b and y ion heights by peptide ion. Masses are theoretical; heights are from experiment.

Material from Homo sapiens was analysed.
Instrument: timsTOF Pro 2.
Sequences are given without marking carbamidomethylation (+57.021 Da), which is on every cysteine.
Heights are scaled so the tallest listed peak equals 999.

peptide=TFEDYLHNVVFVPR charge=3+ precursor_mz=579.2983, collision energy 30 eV
BEGIN PEAKS
371.240 731 "y3"
378.166 767 "b3"
484.277 737 "y8^2+"
518.309 999 "y4"
617.377 390 "y5"
679.864 761 "y11^2+"
716.445 305 "y6"
744.386 962 "y12^2+"
817.920 505 "y13^2+"
830.488 353 "y7"
906.399 347 "b7"
967.547 341 "y8"
1020.442 426 "b8"
1080.631 335 "y9"
1218.579 311 "b10"
1358.722 67 "y11"
END PEAKS

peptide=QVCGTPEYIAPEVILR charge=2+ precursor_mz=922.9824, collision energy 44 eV
BEGIN PEAKS
288.203 999 "y2"
445.186 923 "b4"
546.234 855 "b5"
726.451 745 "y6"
772.329 254 "b7"
797.488 237 "y7"
910.572 635 "y8"
1073.635 567 "y9"
1119.514 686 "b10"
1202.678 593 "y10"
1299.731 626 "y11"
END PEAKS

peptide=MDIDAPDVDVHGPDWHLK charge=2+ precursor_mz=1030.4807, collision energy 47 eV
BEGIN PEAKS
247.075 180 "b2"
360.159 310 "b3"
397.256 524 "y3"
475.186 303 "b4"
546.223 187 "b5"
583.335 352 "y4"
758.303 363 "b7"
795.415 385 "y6"
852.436 999 "y7"
857.371 232 "b8"
972.398 310 "b9"
989.495 307 "y8"
1071.466 404 "b10"
1088.564 486 "y9"
1203.591 240 "y10"
1208.525 123 "b11"
1265.547 378 "b12"
1302.659 408 "y11"
1477.626 165 "b14"
1514.739 232 "y13"
END PEAKS

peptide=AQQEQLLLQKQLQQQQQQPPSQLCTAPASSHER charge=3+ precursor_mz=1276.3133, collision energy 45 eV
BEGIN PEAKS
304.162 934 "y2"
585.263 670 "b5"
686.322 546 "y6"
698.347 294 "b6"
770.862 999 "y14^2+"
783.374 464 "y7"
811.431 323 "b7"
819.389 717 "y15^2+"
854.411 652 "y8"
924.515 159 "b8"
947.447 735 "y17^2+"
955.459 870 "y9"
1115.490 752 "y10"
1139.535 376 "y20^2+"
1443.665 300 "y13"
1508.755 229 "y26^2+"
1565.297 540 "y27^2+"
END PEAKS

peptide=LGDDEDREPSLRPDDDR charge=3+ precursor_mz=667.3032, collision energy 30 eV
BEGIN PEAKS
290.146 707 "y2"
405.173 523 "y3"
487.239 999 "y8^2+"
530.209 557 "b5"
535.765 992 "y9^2+"
600.286 679 "y10^2+"
617.253 544 "y5"
645.236 68 "b6"
678.337 619 "y11^2+"
800.372 741 "y13^2+"
855.882 530 "b15^2+"
913.395 775 "b16^2+"
930.380 435 "b8"
END PEAKS

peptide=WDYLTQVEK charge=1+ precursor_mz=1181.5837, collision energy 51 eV
BEGIN PEAKS
465.177 813 "b3"
503.282 745 "y4"
578.261 999 "b4"
604.330 708 "y5"
880.477 939 "y7"
906.436 358 "b7"
995.504 500 "y8"
END PEAKS

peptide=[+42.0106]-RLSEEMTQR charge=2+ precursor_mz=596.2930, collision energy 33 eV
BEGIN PEAKS
303.178 999 "y2"
404.225 851 "y3"
535.266 889 "y4"
657.320 870 "b5"
664.308 896 "y5"
788.361 574 "b6"
793.351 780 "y6"
889.408 316 "b7"
993.467 284 "y8"
END PEAKS

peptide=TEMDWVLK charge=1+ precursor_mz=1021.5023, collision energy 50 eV
BEGIN PEAKS
359.265 560 "y3"
477.165 863 "b4"
545.345 893 "y4"
660.372 545 "y5"
663.244 999 "b5"
762.313 900 "b6"
875.397 280 "b7"
920.455 636 "y7"
END PEAKS

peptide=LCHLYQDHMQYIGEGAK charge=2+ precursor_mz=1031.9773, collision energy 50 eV
BEGIN PEAKS
404.214 749 "y4"
411.181 999 "b3"
461.235 828 "y5"
524.265 820 "b4"
574.320 657 "y6"
687.328 435 "b5"
737.383 421 "y7"
815.387 435 "b6"
865.441 435 "y8"
996.482 414 "y9"
1067.473 771 "b8"
1539.690 428 "y13"
1652.774 342 "y14"
END PEAKS

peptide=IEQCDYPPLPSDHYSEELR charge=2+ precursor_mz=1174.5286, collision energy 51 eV
BEGIN PEAKS
371.193 169 "b3"
646.250 831 "b5"
809.313 999 "b6"
933.442 475 "y7"
1116.503 686 "b9"
1135.501 620 "y9"
1232.554 518 "y10"
1539.744 463 "y13"
END PEAKS